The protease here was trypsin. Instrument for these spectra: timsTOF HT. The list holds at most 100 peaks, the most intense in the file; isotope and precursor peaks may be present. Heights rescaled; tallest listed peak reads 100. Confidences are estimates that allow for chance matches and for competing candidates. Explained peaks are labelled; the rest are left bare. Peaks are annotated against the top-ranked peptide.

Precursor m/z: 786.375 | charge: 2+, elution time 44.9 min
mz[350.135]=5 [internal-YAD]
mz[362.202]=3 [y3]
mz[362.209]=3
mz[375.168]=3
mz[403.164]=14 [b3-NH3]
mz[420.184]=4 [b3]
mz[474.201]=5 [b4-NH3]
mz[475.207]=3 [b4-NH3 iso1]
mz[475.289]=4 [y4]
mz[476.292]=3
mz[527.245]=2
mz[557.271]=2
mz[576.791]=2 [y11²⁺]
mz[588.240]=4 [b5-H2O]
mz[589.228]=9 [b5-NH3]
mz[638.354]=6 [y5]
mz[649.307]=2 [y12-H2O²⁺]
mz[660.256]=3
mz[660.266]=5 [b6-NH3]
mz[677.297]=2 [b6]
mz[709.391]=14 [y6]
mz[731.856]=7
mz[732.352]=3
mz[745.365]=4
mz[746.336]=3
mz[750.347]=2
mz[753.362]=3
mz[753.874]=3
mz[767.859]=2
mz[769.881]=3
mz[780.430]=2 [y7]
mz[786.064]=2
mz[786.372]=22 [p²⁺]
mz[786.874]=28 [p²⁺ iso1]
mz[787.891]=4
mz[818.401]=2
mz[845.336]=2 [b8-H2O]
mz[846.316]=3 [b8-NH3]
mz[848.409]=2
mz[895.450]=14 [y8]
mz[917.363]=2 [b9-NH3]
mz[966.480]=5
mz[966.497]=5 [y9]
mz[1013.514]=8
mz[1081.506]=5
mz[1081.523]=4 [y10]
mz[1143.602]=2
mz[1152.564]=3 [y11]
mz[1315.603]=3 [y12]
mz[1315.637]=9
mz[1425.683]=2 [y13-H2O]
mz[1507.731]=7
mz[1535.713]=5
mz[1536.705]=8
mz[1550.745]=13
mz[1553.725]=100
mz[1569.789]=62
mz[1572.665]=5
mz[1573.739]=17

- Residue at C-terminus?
  Lysine, symbol K.

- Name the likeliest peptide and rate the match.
  QQYADAN(+0.98)AAYLQSK (confidence 0.99)

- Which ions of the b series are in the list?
  b3 and b6.